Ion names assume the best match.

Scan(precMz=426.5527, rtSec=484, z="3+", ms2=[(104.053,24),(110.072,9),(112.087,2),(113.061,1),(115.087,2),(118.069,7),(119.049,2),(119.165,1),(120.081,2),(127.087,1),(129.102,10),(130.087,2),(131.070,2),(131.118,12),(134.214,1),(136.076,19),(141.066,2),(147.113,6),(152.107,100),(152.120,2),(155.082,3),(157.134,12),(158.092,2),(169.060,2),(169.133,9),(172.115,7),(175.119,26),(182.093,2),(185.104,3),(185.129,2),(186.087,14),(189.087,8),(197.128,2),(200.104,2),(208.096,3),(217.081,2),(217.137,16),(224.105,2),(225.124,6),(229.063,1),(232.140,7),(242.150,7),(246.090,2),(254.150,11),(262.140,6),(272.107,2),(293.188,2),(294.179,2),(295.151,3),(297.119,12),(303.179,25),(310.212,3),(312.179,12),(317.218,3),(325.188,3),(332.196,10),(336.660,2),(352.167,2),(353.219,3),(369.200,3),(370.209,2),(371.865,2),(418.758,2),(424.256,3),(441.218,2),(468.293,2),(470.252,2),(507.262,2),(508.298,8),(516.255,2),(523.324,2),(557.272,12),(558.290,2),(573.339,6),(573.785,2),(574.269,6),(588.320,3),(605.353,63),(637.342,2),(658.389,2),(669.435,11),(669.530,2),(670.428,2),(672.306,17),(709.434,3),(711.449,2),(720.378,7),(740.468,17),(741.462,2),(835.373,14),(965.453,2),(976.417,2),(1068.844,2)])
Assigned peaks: Imm-M at 104.053, Imm-H at 110.072, Imm-R-NH3 at 112.087, y1-NH3 at 158.092, y1 at 175.119, b2-NH3 at 225.124, b2 at 242.150, y2-NH3 at 295.151, y4 2+ at 303.179, y2 at 312.179, y3 at 508.298, y9-H2O 2+ at 573.785, y9-NH3 2+ at 574.269, y4-NH3 at 588.320, y4 at 605.353, y5 at 720.378, y7 at 965.453
Peptide call: IQANMDPK(+68.03)HR
Match confidence: secure
Modifications: crotonylation on K8
Calculated monoisotopic mass: 1276.6346 Da
Bonds covered: 7 of 9

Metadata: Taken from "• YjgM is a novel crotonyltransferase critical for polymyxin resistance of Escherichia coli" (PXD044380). Source organism: Escherichia coli. Recorded for this sample: material: whole-cell protein; genotype: wild type; extract: crotonyl-lysine peptide enrichment. Peptides were produced with trypsin as the protease. Spectra were acquired by HCD fragmentation; the instrument was Q Exactive.